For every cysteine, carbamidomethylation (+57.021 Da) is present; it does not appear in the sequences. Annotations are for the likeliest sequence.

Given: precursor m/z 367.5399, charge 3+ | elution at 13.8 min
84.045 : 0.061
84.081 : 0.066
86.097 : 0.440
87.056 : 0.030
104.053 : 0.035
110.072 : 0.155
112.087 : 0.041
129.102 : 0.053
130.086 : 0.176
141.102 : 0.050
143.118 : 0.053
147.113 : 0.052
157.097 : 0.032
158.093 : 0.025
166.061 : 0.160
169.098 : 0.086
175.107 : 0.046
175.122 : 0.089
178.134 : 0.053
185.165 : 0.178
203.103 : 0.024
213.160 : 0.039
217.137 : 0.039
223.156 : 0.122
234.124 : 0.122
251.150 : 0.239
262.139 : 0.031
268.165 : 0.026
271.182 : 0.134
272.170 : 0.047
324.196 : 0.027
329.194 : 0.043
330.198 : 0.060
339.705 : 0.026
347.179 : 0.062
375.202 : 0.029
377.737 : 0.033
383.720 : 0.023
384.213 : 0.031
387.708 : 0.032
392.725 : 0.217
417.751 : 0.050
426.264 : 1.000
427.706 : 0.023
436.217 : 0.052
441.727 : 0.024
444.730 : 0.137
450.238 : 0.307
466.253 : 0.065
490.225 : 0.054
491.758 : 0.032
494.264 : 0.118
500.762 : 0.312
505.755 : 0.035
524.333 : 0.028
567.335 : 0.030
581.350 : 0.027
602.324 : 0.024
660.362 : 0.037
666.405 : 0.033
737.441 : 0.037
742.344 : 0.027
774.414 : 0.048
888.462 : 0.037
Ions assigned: 147.113 y1, 262.139 y2, 660.362 y5, 774.414 y6, 387.708 y6^2, 888.462 y7, 444.730 y7^2, 494.264 y8^2, 213.160 b2, 129.102 y1-H2O, 130.086 y1-NH3, 436.217 y7-NH3^2, 185.165 a2, 84.045 Imm-E-H2O, 84.081 Imm-K-NH3, 86.097 Imm-L/I, 87.056 Imm-N, 112.087 Imm-R-NH3
Interpretation: LVNNIREDK
Chance of being right: 0.99
Other candidates: none close
Formula: C46H81N15O16
Precursor mass error: -0.6 ppm
Explained intensity: 28%
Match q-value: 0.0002
From protein: Uncharacterized protein (FRAAL6041, Q0RD09)
Protein positions: 283-291

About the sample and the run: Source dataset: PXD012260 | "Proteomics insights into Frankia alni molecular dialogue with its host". The sample under study is from Frankia alni ACN14a. Recorded for this sample: strain: ACN14a. The protease here was trypsin. For these measurements the instrument was Q Exactive.